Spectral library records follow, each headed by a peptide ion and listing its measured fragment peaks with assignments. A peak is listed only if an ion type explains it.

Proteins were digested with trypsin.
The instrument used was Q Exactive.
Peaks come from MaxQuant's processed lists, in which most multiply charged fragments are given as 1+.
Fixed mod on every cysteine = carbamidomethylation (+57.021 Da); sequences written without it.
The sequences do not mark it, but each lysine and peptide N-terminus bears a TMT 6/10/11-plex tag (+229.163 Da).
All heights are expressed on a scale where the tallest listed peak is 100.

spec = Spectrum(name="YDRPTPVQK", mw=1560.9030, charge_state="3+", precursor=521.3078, ions={230.171: (100, "cleaved tag"), 700.457: (41, "y4"), 504.336: (41, "y2"), 647.337: (38, "b3-NH3"), 376.276: (31, "y1"), 508.261: (24, "b2"), 603.403: (17, "y3"), 393.234: (16, "b1"), 664.363: (15, "b3"), 845.437: (15, "b5-NH3"), 487.309: (14, "y2-NH3"), 1054.660: (12, "y7"), 136.076: (11, "imm Y"), 898.558: (10, "y6")})
Est. probability: 0.99